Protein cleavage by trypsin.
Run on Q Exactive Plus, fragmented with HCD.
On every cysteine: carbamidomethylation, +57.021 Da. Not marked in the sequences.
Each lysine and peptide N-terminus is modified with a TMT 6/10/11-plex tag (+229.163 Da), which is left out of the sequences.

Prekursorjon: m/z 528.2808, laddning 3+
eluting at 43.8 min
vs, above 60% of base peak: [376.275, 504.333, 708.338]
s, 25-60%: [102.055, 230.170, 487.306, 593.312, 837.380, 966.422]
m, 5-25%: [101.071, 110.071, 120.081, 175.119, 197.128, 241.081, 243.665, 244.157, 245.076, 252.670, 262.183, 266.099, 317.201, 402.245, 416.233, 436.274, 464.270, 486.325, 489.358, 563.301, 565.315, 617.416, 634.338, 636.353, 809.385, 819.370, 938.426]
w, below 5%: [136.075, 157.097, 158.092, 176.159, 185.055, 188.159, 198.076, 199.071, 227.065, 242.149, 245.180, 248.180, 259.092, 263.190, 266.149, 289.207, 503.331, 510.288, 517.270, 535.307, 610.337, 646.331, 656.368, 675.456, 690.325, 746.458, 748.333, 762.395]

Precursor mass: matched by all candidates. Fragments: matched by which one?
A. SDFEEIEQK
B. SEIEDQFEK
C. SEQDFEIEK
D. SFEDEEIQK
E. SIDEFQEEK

Candidate D: SFEDEEIQK.

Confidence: 99%
Interpreted peaks: y1 at 376.275, y2 at 504.333, y2²⁺ at 252.670, y3 at 617.416, y4 at 746.458, b1 at 317.201, b2 at 464.270, b3 at 593.312, b4 at 708.338, b5 at 837.380, b6 at 966.422, y2-H2O at 486.325, y2-NH3 at 487.306, y2-NH3²⁺ at 244.157, b4-H2O at 690.325, b5-H2O at 819.370, a1 at 289.207, a2 at 436.274, a3 at 565.315, a5 at 809.385, a6 at 938.426, internal-ED-H2O at 227.065, internal-EE-H2O at 241.081, internal-IQ at 242.149, internal-ED at 245.076, internal-EE at 259.092, immonium Q at 101.071, immonium E at 102.055, immonium F at 120.081, tag ion at 230.170